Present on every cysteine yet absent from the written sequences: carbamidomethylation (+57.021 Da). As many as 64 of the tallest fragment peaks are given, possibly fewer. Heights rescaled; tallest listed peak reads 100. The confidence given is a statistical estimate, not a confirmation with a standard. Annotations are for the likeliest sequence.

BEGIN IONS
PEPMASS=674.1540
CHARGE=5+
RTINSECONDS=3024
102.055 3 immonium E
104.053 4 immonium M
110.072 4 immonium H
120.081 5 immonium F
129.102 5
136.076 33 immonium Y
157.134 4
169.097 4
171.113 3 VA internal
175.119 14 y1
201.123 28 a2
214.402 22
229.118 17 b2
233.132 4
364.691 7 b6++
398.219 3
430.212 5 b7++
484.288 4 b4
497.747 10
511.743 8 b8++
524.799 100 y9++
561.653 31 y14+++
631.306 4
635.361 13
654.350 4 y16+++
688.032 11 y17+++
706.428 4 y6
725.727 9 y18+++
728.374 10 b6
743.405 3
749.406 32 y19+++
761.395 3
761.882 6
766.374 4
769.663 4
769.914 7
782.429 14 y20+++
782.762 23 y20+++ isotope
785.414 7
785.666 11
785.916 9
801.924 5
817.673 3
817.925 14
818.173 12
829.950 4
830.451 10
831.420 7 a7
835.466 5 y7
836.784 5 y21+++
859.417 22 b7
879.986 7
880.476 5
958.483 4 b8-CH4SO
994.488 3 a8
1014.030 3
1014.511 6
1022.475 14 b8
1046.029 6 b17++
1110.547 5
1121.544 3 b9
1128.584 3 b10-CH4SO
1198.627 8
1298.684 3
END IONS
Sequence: VEVRPM[Oxidation]MYVALTYDHRLIDGREAVTFLR
Estimated confidence: 98%
Modified residues: oxidation on M6
Chemical formula: C150H240N42O42S2
Theoretical neutral mass: 3365.7377 Da
Precursor error: -1.2 ppm
Observed mass: 3365.734 Da
Order not fixed by the main ion series: V1-E2, V3-R4, P5-M6, Y13-D14, H15-L17, I18-D19, G20-R21, A23-L27

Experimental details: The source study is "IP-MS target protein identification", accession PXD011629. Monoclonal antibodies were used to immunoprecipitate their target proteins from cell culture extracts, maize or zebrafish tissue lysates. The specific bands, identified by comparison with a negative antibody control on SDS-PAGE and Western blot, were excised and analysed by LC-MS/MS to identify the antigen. The sample: material: SDS-PAGE gel band of immunoprecipitate; treatment: immunoprecipitation with monoclonal antibody; extract: antibody pull-down, in-gel digest. The protease here was trypsin. The spectra were recorded with HCD fragmentation.